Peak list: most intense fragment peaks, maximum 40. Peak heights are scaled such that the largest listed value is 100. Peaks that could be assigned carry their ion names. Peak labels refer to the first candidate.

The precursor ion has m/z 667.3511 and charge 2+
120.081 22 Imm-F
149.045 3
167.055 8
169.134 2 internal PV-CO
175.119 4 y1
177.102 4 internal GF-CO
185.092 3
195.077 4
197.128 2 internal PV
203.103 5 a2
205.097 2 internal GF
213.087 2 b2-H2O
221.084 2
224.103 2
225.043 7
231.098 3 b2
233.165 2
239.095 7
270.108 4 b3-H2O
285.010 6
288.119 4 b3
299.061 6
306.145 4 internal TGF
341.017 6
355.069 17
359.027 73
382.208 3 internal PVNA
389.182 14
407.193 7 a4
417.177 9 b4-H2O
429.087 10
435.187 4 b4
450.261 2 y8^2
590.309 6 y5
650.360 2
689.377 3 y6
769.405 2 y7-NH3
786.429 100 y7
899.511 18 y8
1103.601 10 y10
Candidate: ETGFLPVNAMVR (99%)
Mods: none | Calculated monoisotopic mass: 1332.6860 Da | Cleavages seen: 7 of 11 | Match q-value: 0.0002 | Protein: Uncharacterized protein (NCAV_1419, A0A2K5ASH0) | Precursor neutral mass: 1332.688 Da | Order not shown by the fragments: E1-T2, N8-V11

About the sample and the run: Sample species: Candidatus Nitrosocaldus cavascurensis. Sample conditions: material: cell membrane fraction; medium: freshwater medium with 1 mM ammonium chloride and 1 mM pyruvate; setting: bioreactor batch culture at 68 °C, pH 7.0; extract: n-dodecyl-beta-D-maltoside solubilized membrane proteins, blue-native PAGE gel bands. Protease: trypsin. Acquisition instrument: Q Exactive HF. Fragments with a clear isotope pattern were recalculated as singly charged ions.